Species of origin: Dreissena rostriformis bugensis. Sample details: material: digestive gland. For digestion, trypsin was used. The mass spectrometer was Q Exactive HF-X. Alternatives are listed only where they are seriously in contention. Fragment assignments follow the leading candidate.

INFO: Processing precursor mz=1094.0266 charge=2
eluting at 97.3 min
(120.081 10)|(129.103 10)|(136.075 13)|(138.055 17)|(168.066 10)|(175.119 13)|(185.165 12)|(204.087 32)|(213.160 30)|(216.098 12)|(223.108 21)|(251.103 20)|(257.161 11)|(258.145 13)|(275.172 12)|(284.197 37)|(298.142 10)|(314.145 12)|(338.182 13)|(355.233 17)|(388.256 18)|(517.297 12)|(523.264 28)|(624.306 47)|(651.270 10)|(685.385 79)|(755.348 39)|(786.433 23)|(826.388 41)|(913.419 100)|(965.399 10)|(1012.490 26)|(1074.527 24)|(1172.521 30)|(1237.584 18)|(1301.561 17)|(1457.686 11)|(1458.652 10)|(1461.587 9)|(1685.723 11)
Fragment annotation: y6 = 685.385, b3 = 284.197, b2 = 213.160, y9 = 1074.527, y7 = 786.433, y10 = 1237.584, y3 = 388.256, b4 = 355.233, y2-17 = 258.145, Imm-Y = 136.075, a2 = 185.165, y2 = 275.172, y2-18 = 257.161, y12 = 1457.686, Imm-F = 120.081, y1-18 = 129.103, internal PGE[+14.0157] = 298.142
Peptide call: VLAAFGGNGYYC[+57.0215]QTPGE[+14.0157]IQK (70%); alternatively none of these (30%)